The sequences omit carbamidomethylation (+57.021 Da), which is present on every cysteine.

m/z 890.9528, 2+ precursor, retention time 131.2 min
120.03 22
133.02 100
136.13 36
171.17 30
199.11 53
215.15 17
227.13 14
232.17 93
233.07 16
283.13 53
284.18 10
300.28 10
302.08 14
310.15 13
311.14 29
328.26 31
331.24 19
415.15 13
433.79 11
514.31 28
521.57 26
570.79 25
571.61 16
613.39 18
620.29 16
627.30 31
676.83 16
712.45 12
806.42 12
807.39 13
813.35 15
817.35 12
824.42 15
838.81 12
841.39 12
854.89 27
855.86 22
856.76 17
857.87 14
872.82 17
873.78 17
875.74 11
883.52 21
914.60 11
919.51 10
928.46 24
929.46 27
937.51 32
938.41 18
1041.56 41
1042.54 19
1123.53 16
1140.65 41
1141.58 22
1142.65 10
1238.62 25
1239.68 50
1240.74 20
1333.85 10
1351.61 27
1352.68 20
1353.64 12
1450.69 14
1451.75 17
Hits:
1. YFPETWIWDLVVVN (high, 99%)
Calculated mass: 1779.8872 Da; Error: +2.2 ppm; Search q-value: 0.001; From protein: Alpha-2-macroglobulin (A2M, P01023); Protein's organism: Homo sapiens; Neutral mass: 1779.891 Da; Order not shown by the fragments: Y1-F2, P3-W6
Labelled peaks: 120.03 (F immonium), 133.02 (y1), 215.15 (y2-NH3), 232.17 (y2), 283.13 (a2), 311.14 (b2), 331.24 (y3), 620.29 (b5-H2O), 806.42 (b6-H2O), 824.42 (b6), 919.51 (b7-H2O), 937.51 (b7), 938.41 (b7+i), 1123.53 (b8), 1238.62 (b9), 1351.61 (b10), 1352.68 (b10+i), 1450.69 (b11)

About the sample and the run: Taxonomy: Homo sapiens. The protease here was trypsin. Acquired on Orbitrap Fusion with HCD. Fragments were measured at unit resolution, so match them within 0.5 m/z.